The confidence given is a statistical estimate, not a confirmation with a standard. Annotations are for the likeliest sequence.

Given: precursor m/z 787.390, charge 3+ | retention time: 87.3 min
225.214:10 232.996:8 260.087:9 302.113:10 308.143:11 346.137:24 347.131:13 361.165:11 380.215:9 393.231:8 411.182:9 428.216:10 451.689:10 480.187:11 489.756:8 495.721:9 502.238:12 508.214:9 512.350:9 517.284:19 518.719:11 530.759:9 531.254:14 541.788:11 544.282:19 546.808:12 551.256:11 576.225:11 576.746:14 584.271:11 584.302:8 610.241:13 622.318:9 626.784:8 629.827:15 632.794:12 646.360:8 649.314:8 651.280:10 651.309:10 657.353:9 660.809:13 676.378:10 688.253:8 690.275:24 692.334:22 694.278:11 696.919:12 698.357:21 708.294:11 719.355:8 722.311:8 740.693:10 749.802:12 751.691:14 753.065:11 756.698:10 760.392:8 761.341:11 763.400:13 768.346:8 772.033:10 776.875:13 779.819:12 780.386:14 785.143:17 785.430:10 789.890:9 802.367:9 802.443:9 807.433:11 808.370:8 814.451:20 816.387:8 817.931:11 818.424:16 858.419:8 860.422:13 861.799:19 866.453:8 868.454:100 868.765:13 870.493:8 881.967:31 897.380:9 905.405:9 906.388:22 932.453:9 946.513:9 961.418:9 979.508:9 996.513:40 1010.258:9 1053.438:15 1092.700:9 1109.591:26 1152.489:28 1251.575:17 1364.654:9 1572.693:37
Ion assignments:
- 698.357: y6
- 868.454: y8
- 996.513: y9
- 1109.591: y10
- 708.294: b8
- 906.388: b10
- 1053.438: b11
- 1152.489: b12
- 1251.575: b13
- 1364.654: b14
- 979.508: y9-17
- 489.756: y9-18^2
- 817.931: y15-18^2
- 818.424: y15-17^2
- 881.967: y16-18^2
- 690.275: b8-18
- 428.216: TQPT internal
- 544.282: PTM[+15.9949]VV internal
Shortlist:
1. GGGYGSTQPTM[+15.9949]VVLQGLSGYLMK (good, 90%)
Molecular formula: C103H166N26O33S2 | Monoisotopic mass: 2359.1552 Da | Share of listed intensity explained: 31% | Bond coverage: 8 of 22 | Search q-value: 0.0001 | Observed mass: 2359.148 Da

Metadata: Peptides were produced with trypsin as the protease. Which instrument? timsTOF Pro.